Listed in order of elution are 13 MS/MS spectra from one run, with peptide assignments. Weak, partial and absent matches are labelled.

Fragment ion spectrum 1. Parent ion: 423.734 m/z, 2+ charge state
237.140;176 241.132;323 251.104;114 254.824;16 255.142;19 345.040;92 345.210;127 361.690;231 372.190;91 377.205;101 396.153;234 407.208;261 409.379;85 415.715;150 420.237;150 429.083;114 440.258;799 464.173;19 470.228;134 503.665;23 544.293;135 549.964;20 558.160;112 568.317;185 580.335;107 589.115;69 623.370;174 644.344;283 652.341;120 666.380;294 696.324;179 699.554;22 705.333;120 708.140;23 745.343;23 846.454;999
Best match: YSRPPAR [0.55] or other [0.45]
What each peak is: 846.454 parent+, 440.258 y4+, 666.380 y6-NH3+, 407.208 b3+, 251.104 b2+

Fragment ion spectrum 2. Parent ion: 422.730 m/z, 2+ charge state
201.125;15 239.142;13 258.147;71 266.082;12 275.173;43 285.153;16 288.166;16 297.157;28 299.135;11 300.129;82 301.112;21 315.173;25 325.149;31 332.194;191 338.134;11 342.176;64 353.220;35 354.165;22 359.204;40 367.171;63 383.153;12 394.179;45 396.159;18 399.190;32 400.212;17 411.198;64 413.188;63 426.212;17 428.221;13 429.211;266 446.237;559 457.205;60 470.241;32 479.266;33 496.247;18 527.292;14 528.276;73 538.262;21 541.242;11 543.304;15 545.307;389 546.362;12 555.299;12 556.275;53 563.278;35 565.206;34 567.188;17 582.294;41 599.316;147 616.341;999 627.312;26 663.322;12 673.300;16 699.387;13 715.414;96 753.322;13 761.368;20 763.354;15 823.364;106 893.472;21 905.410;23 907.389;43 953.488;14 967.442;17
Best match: EVAVNGQK [0.99]
Bond coverage: 6 of 7
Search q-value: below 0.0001
Protein match: TonB-linked outer membrane protein, SusC/RagA family (SAMN05444388_11739, A0A1M5VFT2)
What each peak is: 616.341 y6+, 446.237 y4+, 545.307 y5+, 429.211 y4-NH3+, 332.194 y3+, 599.316 y6-NH3+, 715.414 y7+, 300.129 NGQ internal, 528.276 y5-NH3+, 258.147 y2-NH3+, 342.176 AVNG internal, 275.173 y2+, 496.247 b5-NH3+, 201.125 a2+

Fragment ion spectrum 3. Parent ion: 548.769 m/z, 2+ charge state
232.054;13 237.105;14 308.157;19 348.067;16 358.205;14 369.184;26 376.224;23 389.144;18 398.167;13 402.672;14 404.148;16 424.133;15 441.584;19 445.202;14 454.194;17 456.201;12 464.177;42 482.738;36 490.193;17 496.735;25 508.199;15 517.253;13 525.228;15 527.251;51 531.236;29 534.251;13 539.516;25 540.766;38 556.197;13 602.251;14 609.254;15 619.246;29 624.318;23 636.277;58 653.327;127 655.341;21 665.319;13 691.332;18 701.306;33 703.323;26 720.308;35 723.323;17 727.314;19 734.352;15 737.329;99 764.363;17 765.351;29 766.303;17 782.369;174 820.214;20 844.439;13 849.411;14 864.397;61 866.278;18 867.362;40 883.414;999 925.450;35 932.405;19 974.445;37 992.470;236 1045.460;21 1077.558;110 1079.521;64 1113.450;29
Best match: NVTENYQTK [0.98]
Bond coverage: 4 of 8
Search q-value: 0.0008
Protein match: Polysaccharide deacetylase (BKM63_16045, A0A1J7BNY8)
What each peak is: 883.414 y7+, 782.369 y6+, 653.327 y5+, 482.738 y8-H2O++, 765.351 y6-NH3+, 376.224 y3+, 932.405 b8-H2O+, 764.363 y6-H2O+, 358.205 y3-H2O+

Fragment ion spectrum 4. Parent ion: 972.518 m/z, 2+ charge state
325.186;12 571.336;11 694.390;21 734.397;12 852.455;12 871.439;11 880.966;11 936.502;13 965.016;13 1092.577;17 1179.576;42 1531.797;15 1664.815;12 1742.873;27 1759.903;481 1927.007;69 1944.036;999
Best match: AIPNLNAASGVTTYGRPNK [0.90]
Bond coverage: 6 of 18
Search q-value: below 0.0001
Protein match: RagB/SusD domain protein (Fjoh_3126, A5FF76)
What each peak is: 1944.036 parent+, 1759.903 y17+, 1742.873 y17-NH3+, 694.390 b7+, 1092.577 y10+, 1531.797 y15-NH3+, 936.502 y8+, 852.455 b9+, 325.186 IPN internal, 734.397 y6+, 571.336 y5+, 871.439 y17-H2O++

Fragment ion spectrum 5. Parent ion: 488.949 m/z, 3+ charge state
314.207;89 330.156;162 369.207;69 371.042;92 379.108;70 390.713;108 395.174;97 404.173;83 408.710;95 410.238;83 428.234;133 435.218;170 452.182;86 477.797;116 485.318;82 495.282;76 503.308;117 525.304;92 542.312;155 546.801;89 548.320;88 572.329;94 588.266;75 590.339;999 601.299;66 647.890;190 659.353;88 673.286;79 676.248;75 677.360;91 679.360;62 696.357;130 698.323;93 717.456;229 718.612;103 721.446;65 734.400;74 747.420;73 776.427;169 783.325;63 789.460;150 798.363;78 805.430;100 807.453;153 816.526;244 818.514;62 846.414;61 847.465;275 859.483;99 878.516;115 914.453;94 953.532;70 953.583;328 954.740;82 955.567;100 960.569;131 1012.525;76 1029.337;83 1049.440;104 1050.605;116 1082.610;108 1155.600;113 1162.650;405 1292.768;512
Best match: ATLPEHVTLVAVSK [0.90]
Bond coverage: 5 of 13
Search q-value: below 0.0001
Protein match: Pyridoxal phosphate homeostasis protein (SAMN05444388_104129, A0A1M5MDT1)
What each peak is: 590.339 y11++, 1292.768 y12+, 1162.650 y11-NH3+, 953.583 y9+, 816.526 y8+, 717.456 y7+, 314.207 VTL internal, 485.318 y5-H2O+

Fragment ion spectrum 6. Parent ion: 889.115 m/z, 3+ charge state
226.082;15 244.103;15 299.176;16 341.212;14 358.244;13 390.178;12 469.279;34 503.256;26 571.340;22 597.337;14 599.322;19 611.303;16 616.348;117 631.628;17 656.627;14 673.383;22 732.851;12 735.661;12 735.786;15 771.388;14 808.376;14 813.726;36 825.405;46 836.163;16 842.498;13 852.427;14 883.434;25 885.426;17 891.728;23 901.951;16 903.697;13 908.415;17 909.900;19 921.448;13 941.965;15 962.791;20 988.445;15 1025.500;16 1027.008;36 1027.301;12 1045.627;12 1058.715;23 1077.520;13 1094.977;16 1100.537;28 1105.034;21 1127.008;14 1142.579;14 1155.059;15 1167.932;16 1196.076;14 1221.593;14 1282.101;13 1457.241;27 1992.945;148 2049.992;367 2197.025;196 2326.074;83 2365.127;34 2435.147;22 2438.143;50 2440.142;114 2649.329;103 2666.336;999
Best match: LLNQFGPFVANTHTETTVSGTAMTK [0.90]
Bond coverage: 7 of 24
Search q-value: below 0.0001
What each peak is: 2049.992 y20+, 2197.025 y21+, 1992.945 y19+, 616.348 b5+, 825.405 y16++, 813.726 y23+++, 469.279 b4+, 883.434 parent-NH3+++, 599.322 b5-NH3+, 1025.500 y20++, 341.212 b3+, 732.851 y14++, 390.178 NQF internal

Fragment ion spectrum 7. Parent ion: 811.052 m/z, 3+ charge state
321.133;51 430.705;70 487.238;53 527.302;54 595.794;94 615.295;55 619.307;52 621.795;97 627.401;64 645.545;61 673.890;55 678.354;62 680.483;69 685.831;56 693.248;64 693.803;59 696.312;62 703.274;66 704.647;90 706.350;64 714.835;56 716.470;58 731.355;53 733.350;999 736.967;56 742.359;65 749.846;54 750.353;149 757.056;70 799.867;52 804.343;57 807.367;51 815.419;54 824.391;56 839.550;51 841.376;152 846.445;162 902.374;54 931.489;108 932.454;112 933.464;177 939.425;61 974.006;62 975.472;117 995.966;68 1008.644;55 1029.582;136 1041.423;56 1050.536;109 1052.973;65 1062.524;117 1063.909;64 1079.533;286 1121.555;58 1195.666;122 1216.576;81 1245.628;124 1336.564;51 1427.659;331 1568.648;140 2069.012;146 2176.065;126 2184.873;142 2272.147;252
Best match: AILNNNYEFYQGASLGGDTDLR [0.90]
Bond coverage: 7 of 21
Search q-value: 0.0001
Protein match: Calcineurin-like phosphoesterase (SAMN05444388_102505, A0A1M5JGP1)
What each peak is: 733.350 y7+, 1427.659 b12+, 1079.533 b9+, 933.464 y9+, 846.445 y8+, 750.353 y14++, 932.454 b8+, 619.307 y5+

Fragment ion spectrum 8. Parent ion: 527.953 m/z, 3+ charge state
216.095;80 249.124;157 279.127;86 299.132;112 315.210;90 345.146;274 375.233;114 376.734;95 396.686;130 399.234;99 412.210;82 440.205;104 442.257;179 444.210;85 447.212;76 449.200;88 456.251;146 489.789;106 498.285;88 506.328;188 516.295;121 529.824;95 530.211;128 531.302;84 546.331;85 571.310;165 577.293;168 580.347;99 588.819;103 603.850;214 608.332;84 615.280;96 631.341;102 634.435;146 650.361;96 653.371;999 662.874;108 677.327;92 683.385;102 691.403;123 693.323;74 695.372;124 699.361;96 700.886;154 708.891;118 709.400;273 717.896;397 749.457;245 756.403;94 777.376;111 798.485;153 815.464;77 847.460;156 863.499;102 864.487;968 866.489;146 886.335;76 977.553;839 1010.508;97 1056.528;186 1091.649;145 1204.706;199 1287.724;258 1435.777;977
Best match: FETNLLDDKVLFK [0.99]
Bond coverage: 8 of 12
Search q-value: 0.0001
Protein match: Glutamate--tRNA ligase (gltX, A5FL73)
What each peak is: 653.371 y11++, 864.487 y7+, 977.553 y8+, 717.896 y12++, 1287.724 y11-H2O+, 749.457 y6+, 1204.706 y10+, 506.328 y4+, 249.124 a2+, 847.460 y7-NH3+, 634.435 y5+, 708.891 y12-H2O++, 375.233 y6++

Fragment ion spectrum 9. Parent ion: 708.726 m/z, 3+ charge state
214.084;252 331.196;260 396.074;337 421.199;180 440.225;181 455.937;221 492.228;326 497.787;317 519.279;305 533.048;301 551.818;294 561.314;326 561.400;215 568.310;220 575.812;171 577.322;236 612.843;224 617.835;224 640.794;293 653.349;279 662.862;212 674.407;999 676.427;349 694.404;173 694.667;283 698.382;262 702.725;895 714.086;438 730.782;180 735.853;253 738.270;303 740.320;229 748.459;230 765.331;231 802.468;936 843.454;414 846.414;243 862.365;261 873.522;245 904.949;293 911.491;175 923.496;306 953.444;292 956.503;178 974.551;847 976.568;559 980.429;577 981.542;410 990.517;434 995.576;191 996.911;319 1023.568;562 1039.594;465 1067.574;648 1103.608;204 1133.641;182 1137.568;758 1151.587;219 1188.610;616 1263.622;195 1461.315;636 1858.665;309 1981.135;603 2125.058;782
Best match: SGNSLLHLTVQTAQIEIATK [0.90]
Bond coverage: 4 of 19
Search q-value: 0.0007
Protein match: Ankyrin repeat (SAMN05444388_10891, A0A1M5RDK0)
What each peak is: 674.407 y6+, 802.468 y7+, 702.725 parent-H2O+++, 974.551 y9+, 981.542 y18-H2O++, 923.496 b9+, 653.349 b13-NH3++, 575.812 b11++

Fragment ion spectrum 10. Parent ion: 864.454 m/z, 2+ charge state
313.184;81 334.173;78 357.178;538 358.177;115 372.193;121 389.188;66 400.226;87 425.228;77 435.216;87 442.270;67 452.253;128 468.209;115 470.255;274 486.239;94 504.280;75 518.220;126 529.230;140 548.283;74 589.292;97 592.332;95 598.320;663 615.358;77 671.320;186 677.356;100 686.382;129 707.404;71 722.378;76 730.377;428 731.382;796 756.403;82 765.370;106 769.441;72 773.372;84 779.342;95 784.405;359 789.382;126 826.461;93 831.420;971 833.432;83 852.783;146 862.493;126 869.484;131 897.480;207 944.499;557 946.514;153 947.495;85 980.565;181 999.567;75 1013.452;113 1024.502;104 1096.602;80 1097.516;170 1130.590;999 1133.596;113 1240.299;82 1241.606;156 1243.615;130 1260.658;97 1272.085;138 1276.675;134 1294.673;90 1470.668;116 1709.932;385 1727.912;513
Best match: DAVALQWLTPAQTADK [0.90]
Bond coverage: 7 of 15
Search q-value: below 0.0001
Protein match: Aminopeptidase N (SAMN05444388_101383, A0A1M5GEV9)
What each peak is: 1130.590 y10+, 831.420 y8+, 598.320 b6+, 944.499 y9+, 357.178 b4+, 730.377 y7+, 784.405 b7+, 470.255 b5+, 897.480 b8+, 1241.606 y11-NH3+, 1276.675 b12-H2O+, 869.484 a8+, 452.253 b5-H2O+, 677.356 y12-H2O++, 1294.673 b12+, 756.403 a7+

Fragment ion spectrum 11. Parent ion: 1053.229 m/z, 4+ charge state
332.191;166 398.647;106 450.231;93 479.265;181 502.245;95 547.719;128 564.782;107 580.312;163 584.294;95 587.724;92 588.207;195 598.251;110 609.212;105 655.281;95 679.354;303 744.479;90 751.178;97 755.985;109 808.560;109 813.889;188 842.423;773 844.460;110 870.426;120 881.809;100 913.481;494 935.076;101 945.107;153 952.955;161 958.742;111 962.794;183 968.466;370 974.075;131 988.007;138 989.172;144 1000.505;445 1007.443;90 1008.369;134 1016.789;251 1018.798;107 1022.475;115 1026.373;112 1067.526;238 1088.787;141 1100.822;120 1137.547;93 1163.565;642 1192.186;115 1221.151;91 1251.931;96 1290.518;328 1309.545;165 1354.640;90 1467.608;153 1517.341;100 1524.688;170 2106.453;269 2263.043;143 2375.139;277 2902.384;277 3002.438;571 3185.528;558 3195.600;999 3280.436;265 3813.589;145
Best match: TDNDYNTSNPSVPTAEQISNYKYDTDIYSAYVTFGQK [0.90]
Bond coverage: 11 of 36
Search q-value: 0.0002
Protein match: Outer membrane receptor for ferrienterochelin and colicins (SAMN05444388_103236, A0A1M5KW87)
What each peak is: 1163.565 y10+, 3185.528 y28+, 913.481 y8+, 1000.505 y9+, 1290.518 b12-H2O+, 2902.384 y25+, 3280.436 b29-NH3+, 479.265 y4+, 332.191 y3+, 580.312 y5+, 1467.608 b26++, 2263.043 y19+, 1008.369 b9-NH3+, 1022.475 y17-H2O++, 609.212 b5+

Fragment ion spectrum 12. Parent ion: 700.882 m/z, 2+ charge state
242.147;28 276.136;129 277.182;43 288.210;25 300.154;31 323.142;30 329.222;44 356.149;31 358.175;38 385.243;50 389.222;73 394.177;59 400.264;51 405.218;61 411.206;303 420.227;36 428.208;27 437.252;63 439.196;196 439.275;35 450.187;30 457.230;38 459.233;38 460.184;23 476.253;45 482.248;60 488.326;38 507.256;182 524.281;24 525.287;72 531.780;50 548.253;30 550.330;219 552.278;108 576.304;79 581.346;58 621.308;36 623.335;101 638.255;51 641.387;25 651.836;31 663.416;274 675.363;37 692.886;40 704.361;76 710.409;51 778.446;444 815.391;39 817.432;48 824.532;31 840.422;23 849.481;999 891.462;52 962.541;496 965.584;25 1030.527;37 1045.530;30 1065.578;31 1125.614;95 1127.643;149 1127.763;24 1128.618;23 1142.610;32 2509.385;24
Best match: FGAYLADLIVYR [0.99]
Bond coverage: 7 of 11
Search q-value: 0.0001
Protein match: DNA segregation ATPase FtsK/SpoIIIE, S-DNA-T family (SAMN05444388_106152, A0A1M5Q2U8)
What each peak is: 849.481 y7+, 778.446 y6+, 663.416 y5+, 550.330 y4+, 439.196 b4+, 276.136 b3+, 552.278 b5+, 1125.614 y9+, 437.252 y3+, 420.227 y3-NH3+, 300.154 LAD internal, 524.281 a5+

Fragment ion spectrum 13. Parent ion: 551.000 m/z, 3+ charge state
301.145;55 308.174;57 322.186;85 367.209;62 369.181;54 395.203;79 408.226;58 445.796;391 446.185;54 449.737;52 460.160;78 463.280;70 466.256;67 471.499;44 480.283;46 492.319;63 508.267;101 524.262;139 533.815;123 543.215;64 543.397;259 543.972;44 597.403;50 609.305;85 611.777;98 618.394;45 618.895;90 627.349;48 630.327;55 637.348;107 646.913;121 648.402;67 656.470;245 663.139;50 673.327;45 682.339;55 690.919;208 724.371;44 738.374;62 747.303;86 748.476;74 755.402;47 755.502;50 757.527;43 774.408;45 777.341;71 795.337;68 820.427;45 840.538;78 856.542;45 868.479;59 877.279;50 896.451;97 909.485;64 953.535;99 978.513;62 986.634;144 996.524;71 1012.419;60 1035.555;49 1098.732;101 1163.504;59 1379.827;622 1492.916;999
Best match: ASLPILPNPFLLTVR [0.85] or other [0.15]
Bond coverage: 4 of 14
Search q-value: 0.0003
Protein match: DNA topoisomerase (BKM63_17480, A0A1J7BPL5)
What each peak is: 1492.916 y13+, 1379.827 y12+, 748.476 y6+, 480.283 y8++

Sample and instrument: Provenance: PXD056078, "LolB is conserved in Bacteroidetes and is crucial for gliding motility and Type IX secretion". Sample origin: Flavobacterium johnsoniae. Protease used: trypsin. For these measurements the instrument was timsTOF Pro.